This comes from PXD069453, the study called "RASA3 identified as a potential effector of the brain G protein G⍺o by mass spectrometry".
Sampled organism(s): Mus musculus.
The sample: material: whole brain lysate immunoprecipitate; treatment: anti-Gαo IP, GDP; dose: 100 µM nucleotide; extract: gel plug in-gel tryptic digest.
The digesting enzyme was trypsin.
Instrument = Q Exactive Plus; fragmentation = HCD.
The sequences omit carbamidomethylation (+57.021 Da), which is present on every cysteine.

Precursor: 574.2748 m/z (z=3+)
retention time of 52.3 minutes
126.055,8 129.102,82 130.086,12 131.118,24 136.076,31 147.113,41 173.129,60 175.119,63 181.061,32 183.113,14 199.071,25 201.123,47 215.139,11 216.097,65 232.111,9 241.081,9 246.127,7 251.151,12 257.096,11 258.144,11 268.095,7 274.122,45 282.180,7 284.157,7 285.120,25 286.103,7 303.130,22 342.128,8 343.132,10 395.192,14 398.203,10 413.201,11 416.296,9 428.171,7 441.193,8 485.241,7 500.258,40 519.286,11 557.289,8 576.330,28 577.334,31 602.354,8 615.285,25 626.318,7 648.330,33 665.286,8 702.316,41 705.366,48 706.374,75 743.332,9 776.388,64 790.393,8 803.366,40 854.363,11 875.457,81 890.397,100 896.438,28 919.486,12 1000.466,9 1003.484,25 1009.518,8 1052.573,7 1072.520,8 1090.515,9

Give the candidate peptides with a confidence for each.
SQSLTNSLSTSDTSHR
Probability correct: 0.99

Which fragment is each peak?
m/z 175.12: y(1)
m/z 199.07: b(2)-NH3
m/z 216.10: b(2)
m/z 285.12: b(3)-H2O
m/z 286.10: b(3)-NH3
m/z 303.13: b(3)
m/z 398.20: b(4)-H2O
m/z 500.26: y(4)
m/z 615.29: y(5)
m/z 702.32: y(6)
m/z 803.37: y(7)
m/z 890.40: y(8)
m/z 1003.48: y(9)
m/z 1090.52: y(10)

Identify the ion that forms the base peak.
For m/z 890.397, the assignment is y(8): the last 8 residues (STSDTSHR), charge 1+.

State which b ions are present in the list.
b2 and b3.